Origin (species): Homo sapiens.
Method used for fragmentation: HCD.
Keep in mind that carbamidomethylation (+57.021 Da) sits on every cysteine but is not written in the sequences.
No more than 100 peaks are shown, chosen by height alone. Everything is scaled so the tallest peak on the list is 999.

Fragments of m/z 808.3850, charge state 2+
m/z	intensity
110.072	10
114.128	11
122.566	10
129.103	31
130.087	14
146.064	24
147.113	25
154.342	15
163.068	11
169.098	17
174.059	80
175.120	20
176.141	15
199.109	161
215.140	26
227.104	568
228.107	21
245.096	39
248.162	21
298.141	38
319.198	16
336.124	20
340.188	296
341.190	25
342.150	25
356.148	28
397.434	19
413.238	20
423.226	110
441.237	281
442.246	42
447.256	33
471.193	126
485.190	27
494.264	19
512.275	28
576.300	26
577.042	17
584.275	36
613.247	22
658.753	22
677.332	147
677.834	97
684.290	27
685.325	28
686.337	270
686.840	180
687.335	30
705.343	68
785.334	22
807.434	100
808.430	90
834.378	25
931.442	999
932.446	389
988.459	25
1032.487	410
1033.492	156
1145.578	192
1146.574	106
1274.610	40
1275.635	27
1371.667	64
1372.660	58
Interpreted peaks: 147.11 -> y1 +K | 248.16 -> y2 +T | 319.20 -> y3 +A | 447.26 -> y4 +Q | 576.30 -> y5 +E | 705.34 -> y6 +E | 834.38 -> y7 +E | 931.44 -> y8 +P | 1032.49 -> y9 +T | 1145.58 -> y10 +L | 1274.61 -> y11 +E | 1371.67 -> y12 +P | 686.34 -> y12^2 | 174.06 -> b1 +(ac)-M | 245.10 -> b2 +A | 342.15 -> b3 +P | 471.19 -> b4 +E | 584.28 -> b5 +L | 685.33 -> b6 +T | 129.10 -> y1-18 | 130.09 -> y1-17 | 677.33 -> y12-18^2 | 146.06 -> a1 | 169.10 -> int. AP | 199.11 -> int. TP | 215.14 -> int. LT | 227.10 -> int. PE | 298.14 -> int. APE | 340.19 -> int. PEL | 356.15 -> int. PEE | 441.24 -> int. PELT | 485.19 -> int. PEEE | 613.25 -> int. PEEEQ | 228.11 -> int. PE+i | 341.19 -> int. PEL+i | 677.83 -> y12-18^2+i | 686.84 -> y12^2+i | 687.34 -> y12^2+2i | 932.45 -> y8+i | 1033.49 -> y9+i | 1146.57 -> y10+i | 1372.66 -> y12+i
Hits:
1. (ac)-MAPELTPEEEQATK | 99%
Calculated mass: 1614.7447 Da
Error: +6.6 ppm
Explained intensity: 89%
Species: Homo sapiens
Measured neutral mass: 1614.755 Da
Stretches of unproven order: none